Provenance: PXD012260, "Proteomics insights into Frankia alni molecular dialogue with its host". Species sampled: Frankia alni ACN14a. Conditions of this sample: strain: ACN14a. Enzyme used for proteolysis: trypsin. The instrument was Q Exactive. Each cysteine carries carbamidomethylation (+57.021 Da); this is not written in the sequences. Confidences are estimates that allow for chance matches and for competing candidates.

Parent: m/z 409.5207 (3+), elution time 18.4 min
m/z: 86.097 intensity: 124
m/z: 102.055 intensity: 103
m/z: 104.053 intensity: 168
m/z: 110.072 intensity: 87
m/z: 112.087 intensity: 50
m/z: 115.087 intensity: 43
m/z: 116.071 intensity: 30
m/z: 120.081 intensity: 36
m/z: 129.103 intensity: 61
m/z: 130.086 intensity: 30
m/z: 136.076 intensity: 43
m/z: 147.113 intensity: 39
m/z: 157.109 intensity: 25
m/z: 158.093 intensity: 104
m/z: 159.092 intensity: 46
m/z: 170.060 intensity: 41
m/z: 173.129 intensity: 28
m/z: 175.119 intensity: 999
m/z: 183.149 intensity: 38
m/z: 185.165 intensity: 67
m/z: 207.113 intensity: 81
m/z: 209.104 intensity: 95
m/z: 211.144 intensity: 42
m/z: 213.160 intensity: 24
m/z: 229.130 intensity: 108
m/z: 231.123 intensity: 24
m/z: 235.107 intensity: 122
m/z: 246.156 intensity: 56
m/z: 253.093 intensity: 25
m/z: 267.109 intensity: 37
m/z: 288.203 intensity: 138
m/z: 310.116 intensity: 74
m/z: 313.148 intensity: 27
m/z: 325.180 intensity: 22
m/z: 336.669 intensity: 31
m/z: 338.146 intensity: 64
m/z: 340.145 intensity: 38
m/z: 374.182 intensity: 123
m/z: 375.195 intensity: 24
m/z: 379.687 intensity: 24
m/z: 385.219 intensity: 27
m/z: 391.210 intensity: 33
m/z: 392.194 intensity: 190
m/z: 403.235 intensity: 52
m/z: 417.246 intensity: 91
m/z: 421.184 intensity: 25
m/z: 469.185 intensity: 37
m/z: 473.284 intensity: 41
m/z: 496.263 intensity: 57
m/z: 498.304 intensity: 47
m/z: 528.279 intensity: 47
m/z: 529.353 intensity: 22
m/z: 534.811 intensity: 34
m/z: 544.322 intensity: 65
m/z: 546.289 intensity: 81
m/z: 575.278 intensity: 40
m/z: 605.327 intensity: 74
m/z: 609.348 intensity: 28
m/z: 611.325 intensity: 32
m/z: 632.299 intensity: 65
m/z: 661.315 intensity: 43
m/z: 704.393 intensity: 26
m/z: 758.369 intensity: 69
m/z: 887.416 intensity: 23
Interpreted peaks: [(175.119, "y_1"), (288.203, "y_2"), (417.246, "y_3"), (546.289, "y_4"), (661.315, "y_5"), (758.369, "y_6"), (379.687, "y_6++"), (887.416, "y_7"), (340.145, "b_3"), (469.185, "b_4"), (157.109, "y_1-H2O"), (158.093, "y_1-NH3"), (528.279, "y_4-H2O"), (209.104, "AH internal"), (267.109, "HE internal"), (338.146, "AHE internal"), (86.097, "L/I immonium"), (102.055, "E immonium"), (104.053, "M immonium"), (110.072, "H immonium"), (112.087, "R-NH3 immonium")]
Putative peptide: MAHEPDEELR, 99%
Modified residues: none
From protein: Probable allantoicase (alc, Q0RQQ6)
Position in protein: 499-508
Protein's organism: Frankia alni
Measured neutral mass: 1225.540 Da